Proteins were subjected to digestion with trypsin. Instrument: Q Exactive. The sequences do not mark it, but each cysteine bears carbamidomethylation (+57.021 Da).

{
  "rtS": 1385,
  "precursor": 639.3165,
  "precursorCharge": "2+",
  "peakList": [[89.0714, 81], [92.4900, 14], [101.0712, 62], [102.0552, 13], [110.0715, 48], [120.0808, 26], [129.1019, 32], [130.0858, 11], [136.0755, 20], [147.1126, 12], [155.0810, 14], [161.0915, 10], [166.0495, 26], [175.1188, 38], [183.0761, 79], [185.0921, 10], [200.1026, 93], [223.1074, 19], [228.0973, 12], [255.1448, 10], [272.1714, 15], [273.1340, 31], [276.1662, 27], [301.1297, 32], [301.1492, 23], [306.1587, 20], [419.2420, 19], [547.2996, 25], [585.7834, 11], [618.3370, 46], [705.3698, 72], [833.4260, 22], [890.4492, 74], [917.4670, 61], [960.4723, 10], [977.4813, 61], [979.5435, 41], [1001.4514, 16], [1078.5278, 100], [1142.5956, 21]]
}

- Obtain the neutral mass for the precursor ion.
  By the relation M = (m/z − 1.00728) × 2, M is 1276.618 Da.

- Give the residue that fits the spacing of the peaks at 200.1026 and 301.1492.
  They sit 101.0466 apart, and that matches threonine (T) (residue mass 101.0477).

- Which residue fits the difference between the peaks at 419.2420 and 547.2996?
  The interval measures 128.0576 and matches glutamine (Q), residue mass 128.0586.

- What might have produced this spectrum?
  AQTSGQSAQIMR
Estimated probability: 0.99

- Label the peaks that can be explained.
  175.1188 (y1+ +R) | 306.1587 (y2+ +M) | 419.2420 (y3+ +I) | 547.2996 (y4+ +Q) | 618.3370 (y5+ +A) | 705.3698 (y6+ +S) | 833.4260 (y7+ +Q) | 890.4492 (y8+ +G) | 977.4813 (y9+ +S) | 1078.5278 (y10+ +T) | 200.1026 (b2+ +AQ) | 301.1492 (b3+ +T) | 183.0761 (b2-NH3+) | 101.0712 (immonium Q)